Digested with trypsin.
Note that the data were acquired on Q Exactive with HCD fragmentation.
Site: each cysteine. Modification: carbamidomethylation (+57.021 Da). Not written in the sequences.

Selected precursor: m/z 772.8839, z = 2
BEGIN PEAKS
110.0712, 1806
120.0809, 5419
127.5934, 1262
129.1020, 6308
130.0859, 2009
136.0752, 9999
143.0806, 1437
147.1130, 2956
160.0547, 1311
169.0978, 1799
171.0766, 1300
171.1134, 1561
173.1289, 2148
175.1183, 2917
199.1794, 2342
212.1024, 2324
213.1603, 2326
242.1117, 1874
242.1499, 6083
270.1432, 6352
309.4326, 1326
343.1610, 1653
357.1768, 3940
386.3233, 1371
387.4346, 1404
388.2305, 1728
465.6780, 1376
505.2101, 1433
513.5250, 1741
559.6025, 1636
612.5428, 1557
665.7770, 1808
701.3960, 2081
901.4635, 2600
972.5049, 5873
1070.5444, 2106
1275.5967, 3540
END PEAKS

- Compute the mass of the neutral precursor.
  Using (m/z − 1.00728) × 2, the mass is 1543.753 Da.

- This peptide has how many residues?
  A total of 16 residues.

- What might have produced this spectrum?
  1. [Acetyl]-AGVSSEAEAEALAAAR (99%)

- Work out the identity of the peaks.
  143.08: a2 | 171.08: b2 | 175.12: y1 | 242.15: a3 | 270.14: b3 | 357.18: b4 | 388.23: y4 | 701.40: y7 | 901.46: y9 | 972.50: y10 | 1275.60: y13